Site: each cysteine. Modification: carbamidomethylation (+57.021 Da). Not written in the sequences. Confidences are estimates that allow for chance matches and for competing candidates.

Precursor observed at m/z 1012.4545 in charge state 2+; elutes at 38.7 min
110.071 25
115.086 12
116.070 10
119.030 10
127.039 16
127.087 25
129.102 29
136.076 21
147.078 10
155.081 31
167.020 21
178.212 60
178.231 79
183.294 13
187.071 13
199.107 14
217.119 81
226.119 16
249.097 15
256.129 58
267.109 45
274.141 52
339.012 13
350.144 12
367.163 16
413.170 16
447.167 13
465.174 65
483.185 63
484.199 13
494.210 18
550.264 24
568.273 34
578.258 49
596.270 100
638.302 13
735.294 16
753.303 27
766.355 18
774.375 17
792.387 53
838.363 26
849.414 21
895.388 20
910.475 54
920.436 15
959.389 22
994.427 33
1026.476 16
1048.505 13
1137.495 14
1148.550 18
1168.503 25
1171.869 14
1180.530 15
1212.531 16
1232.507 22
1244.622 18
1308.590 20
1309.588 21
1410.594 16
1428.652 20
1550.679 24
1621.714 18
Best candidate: EHTDLPVGPTGGM(ox)GGQAEGPT
Probability: 0.99
Close rivals: none
Calculated mass: 2022.8953 Da
Error: -0.4 ppm
Matched intensity: 55%
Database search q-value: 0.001
Stretches of unproven order: E1-H2, T3-D4, P6-V7, P9-M13, G14-Q16, P20-T21
Marked peaks: 596.270 (b5+) | 217.119 (y2+) | 465.174 (b4-H2O+) | 483.185 (b4+) | 256.129 (y3-H2O+) | 792.387 (b7+) | 274.141 (y3+) | 578.258 (b5-H2O+) | 267.109 (b2+) | 568.273 (a5+) | 155.081 (GP internal) | 110.071 (immonium H) | 127.087 (GP-CO internal) | 1550.679 (b16+) | 1232.507 (y14+) | 959.389 (y11-H2O+) | 1309.588 (b13+ M+1) | 849.414 (b8+) | 1428.652 (y16+) | 895.388 (b19-H2O++) | 1308.590 (b13+) | 1621.714 (b17+) | 774.375 (b7-H2O+) | 249.097 (b2-H2O+) | 199.107 (y2-H2O+) | 187.071 (EG internal) | 350.144 (b3-H2O+)

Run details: Organisms in this study: Hordeum vulgare subsp. vulgare and Komagataella phaffii. The peptides under study were measured in the absence of a protease digestion step. Acquisition: HCD on Orbitrap Fusion Lumos.